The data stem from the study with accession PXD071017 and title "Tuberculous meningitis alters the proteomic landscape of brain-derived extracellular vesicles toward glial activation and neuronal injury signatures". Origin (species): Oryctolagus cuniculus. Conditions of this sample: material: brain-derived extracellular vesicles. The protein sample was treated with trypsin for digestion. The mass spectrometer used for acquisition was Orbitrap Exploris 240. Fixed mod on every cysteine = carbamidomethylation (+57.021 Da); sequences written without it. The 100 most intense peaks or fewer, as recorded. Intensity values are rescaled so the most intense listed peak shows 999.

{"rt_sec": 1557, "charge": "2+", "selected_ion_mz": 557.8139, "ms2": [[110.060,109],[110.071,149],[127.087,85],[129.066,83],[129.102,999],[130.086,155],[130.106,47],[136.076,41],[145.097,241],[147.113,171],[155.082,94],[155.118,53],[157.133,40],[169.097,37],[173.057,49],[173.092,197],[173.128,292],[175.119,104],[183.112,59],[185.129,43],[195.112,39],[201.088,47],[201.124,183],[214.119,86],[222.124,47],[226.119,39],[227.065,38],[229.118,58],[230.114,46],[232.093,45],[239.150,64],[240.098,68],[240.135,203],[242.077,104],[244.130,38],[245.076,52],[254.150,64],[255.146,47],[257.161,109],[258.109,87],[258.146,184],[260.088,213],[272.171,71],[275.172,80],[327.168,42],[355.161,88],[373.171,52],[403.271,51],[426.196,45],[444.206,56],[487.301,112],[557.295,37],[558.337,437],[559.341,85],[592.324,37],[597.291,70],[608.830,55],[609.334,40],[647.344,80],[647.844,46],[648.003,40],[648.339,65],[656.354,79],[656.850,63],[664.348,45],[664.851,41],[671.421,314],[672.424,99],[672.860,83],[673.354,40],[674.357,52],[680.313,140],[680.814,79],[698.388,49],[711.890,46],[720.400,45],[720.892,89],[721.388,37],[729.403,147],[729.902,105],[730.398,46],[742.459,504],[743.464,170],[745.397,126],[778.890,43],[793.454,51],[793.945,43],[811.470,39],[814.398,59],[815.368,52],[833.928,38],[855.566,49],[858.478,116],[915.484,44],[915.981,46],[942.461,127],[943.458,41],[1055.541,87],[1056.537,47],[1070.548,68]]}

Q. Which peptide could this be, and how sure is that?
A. DGSIAIASKPR, 0.99

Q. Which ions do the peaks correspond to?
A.
y(1): 175.119
y(2): 272.171
y(4): 487.301
y(6): 671.421
y(7): 742.459
b(2): 173.057
b(3): 260.088
b(4): 373.171
b(5): 444.206
y(2)-NH3: 255.146
b(3)-H2O: 242.077
b(4)-H2O: 355.161
b(5)-H2O: 426.196
a(3): 232.093
internal GSI-H2O: 240.135
internal GSI: 258.146
y(6) 13C: 672.424
y(7) 13C: 743.464

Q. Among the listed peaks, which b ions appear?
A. b2, b3, b4 and b5.

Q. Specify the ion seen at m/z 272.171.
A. The signal at m/z 272.171 corresponds to y(2), namely the last 2 residues (PR), charge 1+.

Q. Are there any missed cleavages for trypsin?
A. Zero missed sites.

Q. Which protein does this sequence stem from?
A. Succinyl-CoA:3-ketoacid-coenzyme A transferase (OXCT1, A0A5F9D0E7), residues 177 to 187.